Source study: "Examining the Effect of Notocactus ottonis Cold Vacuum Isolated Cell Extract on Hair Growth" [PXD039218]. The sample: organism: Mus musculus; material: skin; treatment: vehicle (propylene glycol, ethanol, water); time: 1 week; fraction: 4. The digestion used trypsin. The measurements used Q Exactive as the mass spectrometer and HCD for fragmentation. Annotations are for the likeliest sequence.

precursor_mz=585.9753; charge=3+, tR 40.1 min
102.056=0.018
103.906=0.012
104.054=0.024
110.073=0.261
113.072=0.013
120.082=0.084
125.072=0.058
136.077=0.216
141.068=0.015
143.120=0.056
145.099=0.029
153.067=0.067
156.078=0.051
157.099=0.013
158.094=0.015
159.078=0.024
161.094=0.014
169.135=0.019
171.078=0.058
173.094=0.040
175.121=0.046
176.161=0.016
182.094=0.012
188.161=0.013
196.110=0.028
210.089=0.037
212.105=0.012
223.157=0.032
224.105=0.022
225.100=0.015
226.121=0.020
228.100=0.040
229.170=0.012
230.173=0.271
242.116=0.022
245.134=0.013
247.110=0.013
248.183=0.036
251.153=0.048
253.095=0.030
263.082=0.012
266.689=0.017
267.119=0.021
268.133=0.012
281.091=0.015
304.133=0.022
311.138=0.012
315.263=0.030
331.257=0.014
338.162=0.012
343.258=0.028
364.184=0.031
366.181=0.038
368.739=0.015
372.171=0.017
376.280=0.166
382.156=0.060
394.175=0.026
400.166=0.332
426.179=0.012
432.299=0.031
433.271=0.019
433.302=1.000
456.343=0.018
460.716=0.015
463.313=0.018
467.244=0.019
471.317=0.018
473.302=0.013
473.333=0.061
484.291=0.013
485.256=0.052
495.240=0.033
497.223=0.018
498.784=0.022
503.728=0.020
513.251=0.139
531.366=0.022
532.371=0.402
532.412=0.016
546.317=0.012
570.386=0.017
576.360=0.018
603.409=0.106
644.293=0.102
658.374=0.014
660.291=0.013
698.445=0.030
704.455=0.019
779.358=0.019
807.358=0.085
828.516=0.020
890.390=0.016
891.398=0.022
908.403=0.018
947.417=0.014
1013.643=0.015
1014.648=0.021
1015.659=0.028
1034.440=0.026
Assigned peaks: y(1) = 376.280, y(2) = 433.302, y(3) = 532.371, y(3) 2+ = 266.689, y(4) = 603.409, y(5) = 704.455, b(3) = 400.166, b(4) = 513.251, b(5) = 644.293, b(6) = 807.358, b(7) = 908.403, b(3)-H2O = 382.156, b(4)-H2O = 495.240, b(7)-H2O = 890.390, b(8)-H2O = 947.417, a(3) = 372.171, a(4) = 485.256, a(6) = 779.358, internal-TG-H2O = 141.068, internal-TA-CO = 145.099, internal-VG = 157.099, internal-TG = 159.078, internal-TA = 173.094, internal-HI-CO = 223.157, internal-DH-CO = 225.100, internal-IM = 245.134, internal-HI = 251.153, internal-DH = 253.095, internal-DHI = 366.181, internal-DHIM = 497.223, immonium M = 104.054, immonium H = 110.073, immonium F = 120.082, immonium Y = 136.077, cleaved tag = 230.173
Putative peptide: FDHIMYTGSTAVGK(+229.16), 99%
Elemental formula: C76[13C]4H123N18[15N]O23S
Error: +10.0 ppm
Intensity explained: 71%
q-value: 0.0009
From protein: Aldehyde dehydrogenase, dimeric NADP-preferring (Aldh3a1, P47739)
Stretches of unproven order: F1-H3, G8-S9